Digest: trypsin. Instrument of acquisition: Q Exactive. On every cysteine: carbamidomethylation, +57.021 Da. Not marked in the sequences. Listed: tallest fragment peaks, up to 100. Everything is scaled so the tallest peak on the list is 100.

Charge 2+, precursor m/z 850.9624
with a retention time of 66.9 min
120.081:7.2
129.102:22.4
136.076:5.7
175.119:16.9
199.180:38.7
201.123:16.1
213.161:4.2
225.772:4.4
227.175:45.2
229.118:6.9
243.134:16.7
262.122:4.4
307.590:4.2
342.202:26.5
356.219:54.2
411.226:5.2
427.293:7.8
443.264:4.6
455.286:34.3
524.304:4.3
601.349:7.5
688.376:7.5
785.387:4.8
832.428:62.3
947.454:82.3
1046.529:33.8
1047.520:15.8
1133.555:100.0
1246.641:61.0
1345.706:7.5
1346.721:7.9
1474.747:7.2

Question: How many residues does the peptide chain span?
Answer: Residue count: 16.

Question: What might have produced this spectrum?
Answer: IIEVLSVDGSSGQQIR
Reliability: 99%

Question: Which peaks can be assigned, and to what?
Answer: y1 at 175.12; y5 at 601.35; y6 at 688.38; y8 at 832.43; y9 at 947.45; y10 at 1046.53; y11 at 1133.56; y12 at 1246.64; y13 at 1345.71; y14 at 1474.75; b2 at 227.18; b3 at 356.22; b4 at 455.29; a2 at 199.18; a4 at 427.29; internal LS at 201.12; internal VL at 213.16; internal EV at 229.12; internal IE at 243.13; internal IEV at 342.20

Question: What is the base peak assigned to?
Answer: At m/z 1133.555: y11, corresponding to the last 11 residues (SVDGSSGQQIR), charge 1+.